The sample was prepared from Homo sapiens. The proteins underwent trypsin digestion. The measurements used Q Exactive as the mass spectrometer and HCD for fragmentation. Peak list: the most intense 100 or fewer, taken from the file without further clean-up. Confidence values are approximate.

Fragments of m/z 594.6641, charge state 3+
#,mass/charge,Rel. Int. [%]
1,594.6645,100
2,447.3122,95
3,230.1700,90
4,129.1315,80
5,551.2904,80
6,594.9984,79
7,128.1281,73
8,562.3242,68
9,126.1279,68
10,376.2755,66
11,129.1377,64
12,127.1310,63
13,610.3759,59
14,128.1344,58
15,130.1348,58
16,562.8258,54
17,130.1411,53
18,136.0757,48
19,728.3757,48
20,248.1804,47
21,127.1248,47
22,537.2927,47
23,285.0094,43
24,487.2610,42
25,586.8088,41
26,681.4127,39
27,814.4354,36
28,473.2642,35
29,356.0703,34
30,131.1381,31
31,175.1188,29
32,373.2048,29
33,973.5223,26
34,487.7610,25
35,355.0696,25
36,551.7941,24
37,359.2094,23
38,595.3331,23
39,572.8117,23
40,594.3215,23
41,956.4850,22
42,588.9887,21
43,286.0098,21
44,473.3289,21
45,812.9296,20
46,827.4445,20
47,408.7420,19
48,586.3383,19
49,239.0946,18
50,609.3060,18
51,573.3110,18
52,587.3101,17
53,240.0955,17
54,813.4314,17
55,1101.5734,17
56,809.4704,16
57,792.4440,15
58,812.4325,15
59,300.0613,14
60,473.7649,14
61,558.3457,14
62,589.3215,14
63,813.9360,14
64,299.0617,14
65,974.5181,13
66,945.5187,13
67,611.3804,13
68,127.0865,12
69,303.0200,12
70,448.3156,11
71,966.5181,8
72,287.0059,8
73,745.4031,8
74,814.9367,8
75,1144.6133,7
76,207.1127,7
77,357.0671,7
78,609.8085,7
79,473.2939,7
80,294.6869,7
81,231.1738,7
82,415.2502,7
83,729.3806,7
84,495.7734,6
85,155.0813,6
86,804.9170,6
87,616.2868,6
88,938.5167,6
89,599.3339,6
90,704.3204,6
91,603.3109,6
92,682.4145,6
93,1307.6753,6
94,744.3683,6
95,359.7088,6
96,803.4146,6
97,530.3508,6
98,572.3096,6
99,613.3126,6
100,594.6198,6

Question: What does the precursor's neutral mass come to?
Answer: 1780.970 Da, calculated as (m/z − 1.00728) × 3.

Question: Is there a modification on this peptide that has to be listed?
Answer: Yes. To be listed: a TMT 6/10/11-plex tag on the N-terminus and a TMT 6/10/11-plex tag on K11.

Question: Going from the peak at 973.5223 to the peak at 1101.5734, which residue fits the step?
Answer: Subtraction gives 128.0511, which matches the residue mass of glutamine (Q) (128.0586).

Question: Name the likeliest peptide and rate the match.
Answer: [+229.1629]-ERTEVEQAYAK[+229.1629] (0.99)

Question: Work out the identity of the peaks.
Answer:
- 376.2755: y1+
- 447.3122: y2+
- 610.3759: y3+
- 681.4127: y4+
- 809.4704: y5+
- 938.5167: y6+
- 359.2094: b1+
- 745.4031: b4+
- 373.2048: b4++
- 973.5223: b6+
- 487.2610: b6++
- 1101.5734: b7+
- 551.2904: b7++
- 586.8088: b8++
- 792.4440: y5-NH3+
- 599.3339: b3-NH3+
- 728.3757: b4-NH3+
- 827.4445: b5-NH3+
- 956.4850: b6-NH3+
- 945.5187: a6+
- 588.9887: precursor-NH3+++
- 594.6645: precursor+++
- 136.0757: immonium Y
- 230.1700: tag ion
- 126.1279: reporter
- 127.1248: reporter
- 127.1310: reporter
- 128.1281: reporter
- 128.1344: reporter
- 129.1315: reporter
- 129.1377: reporter
- 130.1348: reporter
- 130.1411: reporter
- 131.1381: reporter
- 231.1738: tag ion 13C
- 448.3156: y2+ 13C
- 487.7610: b6++ 13C
- 551.7941: b7++ 13C
- 587.3101: b8++ 13C
- 589.3215: precursor-NH3+++ 13C
- 594.9984: precursor+++ 13C
- 595.3331: precursor+++ 13C2
- 611.3804: y3+ 13C
- 682.4145: y4+ 13C
- 729.3806: b4-NH3+ 13C
- 974.5181: b6+ 13C

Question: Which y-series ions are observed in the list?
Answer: y1, y2, y3, y4, y5 and y6.

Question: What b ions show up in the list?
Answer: b1, b4, b6, b7 and b8.

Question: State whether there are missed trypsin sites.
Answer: Uncut after R2; total 1.